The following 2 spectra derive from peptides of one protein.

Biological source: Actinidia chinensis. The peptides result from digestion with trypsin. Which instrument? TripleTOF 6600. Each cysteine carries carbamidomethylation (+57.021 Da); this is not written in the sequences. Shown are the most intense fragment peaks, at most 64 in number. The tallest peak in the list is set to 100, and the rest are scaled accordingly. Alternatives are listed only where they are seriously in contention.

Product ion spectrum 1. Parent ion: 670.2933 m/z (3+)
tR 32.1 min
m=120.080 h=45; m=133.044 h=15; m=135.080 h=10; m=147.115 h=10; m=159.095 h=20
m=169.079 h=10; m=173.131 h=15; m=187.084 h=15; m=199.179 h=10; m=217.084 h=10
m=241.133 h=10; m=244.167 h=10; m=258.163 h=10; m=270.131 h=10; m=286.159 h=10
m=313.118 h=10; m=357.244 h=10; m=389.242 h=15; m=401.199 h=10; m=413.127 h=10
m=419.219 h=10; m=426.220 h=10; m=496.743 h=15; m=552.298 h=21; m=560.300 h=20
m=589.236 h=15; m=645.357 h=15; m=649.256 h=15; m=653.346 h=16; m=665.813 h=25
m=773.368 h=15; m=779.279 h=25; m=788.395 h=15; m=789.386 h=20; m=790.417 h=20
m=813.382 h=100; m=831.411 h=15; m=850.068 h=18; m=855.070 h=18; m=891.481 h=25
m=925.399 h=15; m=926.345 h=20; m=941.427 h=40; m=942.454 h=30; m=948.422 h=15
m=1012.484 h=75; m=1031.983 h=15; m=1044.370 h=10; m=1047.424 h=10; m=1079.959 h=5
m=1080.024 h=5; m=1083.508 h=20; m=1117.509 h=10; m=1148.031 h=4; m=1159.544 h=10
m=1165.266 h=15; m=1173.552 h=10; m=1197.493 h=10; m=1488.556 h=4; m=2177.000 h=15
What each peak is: y1 +K (147.12) | y3 +LE (389.24) | y4 +Y (552.30) | y5 +T (653.35) | y6 +C (813.38) | y7 +Q (941.43) | y8 +A (1012.48) | y9 +A (1083.51) | y13²⁺ (773.37) | b2 +SE (217.08) | b7 (779.28) | b8 +F (926.35) | F immonium (120.08) | C(cam) immonium (133.04)
Likeliest peptide: SECSSLDFAAQCTYLEK
Confidence: confident, 99%
Alternative assignments: nothing close

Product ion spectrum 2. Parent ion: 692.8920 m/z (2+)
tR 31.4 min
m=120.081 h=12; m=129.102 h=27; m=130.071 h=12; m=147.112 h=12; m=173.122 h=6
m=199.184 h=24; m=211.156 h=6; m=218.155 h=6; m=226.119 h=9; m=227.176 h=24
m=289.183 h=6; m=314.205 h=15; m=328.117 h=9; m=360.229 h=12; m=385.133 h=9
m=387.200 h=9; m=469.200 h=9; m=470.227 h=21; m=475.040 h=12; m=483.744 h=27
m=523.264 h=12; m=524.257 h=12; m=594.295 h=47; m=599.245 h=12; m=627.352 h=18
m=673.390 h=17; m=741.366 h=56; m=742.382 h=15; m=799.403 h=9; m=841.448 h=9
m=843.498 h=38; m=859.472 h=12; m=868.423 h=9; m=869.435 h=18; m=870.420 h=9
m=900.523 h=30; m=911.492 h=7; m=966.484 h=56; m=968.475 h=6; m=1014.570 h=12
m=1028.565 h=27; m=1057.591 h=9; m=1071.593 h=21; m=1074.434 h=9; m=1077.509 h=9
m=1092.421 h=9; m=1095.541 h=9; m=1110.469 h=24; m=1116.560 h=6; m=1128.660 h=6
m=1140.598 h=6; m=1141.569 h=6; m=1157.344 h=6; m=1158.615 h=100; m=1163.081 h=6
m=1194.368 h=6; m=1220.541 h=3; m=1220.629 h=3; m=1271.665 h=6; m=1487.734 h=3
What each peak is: y1 +K (147.11) | y3 +AA (289.18) | y4 +A (360.23) | y7 +EAL (673.39) | y9 +GI (843.50) | y10 +G (900.52) | y11 +N (1014.57) | y12 +G (1071.59) | y13 +S (1158.62) | b2 +LL (227.18) | b3 +S (314.21) | b9 (841.45) | y1-H2O (129.10) | y13-H2O (1140.60) | y13-NH3 (1141.57) | y14-H2O²⁺ (627.35) | a2 (199.18)
Likeliest peptide: LLSGNGGIEALAAAK
Confidence: confident, 99%
Alternative assignments: nothing close

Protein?
Carbonic anhydrase (CEY00_Acc32822, A0A2R6P3H7).

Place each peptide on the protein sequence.
LLSGNGGIEALAAAK (54-68), SECSSLDFAAQCTYLEK (220-236).

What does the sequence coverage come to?
32 of 290 residues; coverage 11%.